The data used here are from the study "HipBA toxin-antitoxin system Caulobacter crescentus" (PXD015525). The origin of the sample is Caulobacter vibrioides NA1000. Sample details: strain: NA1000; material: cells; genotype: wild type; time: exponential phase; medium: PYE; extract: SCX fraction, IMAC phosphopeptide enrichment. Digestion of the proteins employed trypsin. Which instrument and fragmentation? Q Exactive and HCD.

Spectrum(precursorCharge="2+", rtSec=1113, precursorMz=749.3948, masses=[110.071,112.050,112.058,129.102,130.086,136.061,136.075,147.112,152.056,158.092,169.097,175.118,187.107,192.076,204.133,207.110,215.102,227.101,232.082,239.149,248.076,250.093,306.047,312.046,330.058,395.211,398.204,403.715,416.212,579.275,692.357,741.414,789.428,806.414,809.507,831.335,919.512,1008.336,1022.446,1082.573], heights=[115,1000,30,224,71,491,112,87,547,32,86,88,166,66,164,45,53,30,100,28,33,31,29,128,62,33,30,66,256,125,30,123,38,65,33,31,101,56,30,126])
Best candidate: NAVDRLHIYPDGK
Match probability: 90%
Close rivals: n/a
Modifications: none | Molecular formula: C66H104N20O20 | Theoretical neutral mass: 1496.7736 Da | Error: +1.0 ppm | Share of listed intensity explained: 34% | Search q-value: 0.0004 | From protein: Histidinol-phosphate aminotransferase 1 (hisC1, Q9A671) | Residues: 47-59 | Species: Caulobacter vibrioides | Order taken from the database: N1-H7, P10-D11
Fragment matches: [(110.07, "immonium H"), (129.10, "y_1-H2O"), (130.09, "y_1-NH3"), (136.08, "immonium Y"), (147.11, "y_1"), (158.09, "a_2"), (187.11, "y_2-NH3"), (204.13, "y_2"), (398.20, "y_4-H2O"), (403.72, "b_7++"), (416.21, "y_4"), (579.28, "y_5"), (692.36, "y_6"), (919.51, "b_8"), (1082.57, "b_9")]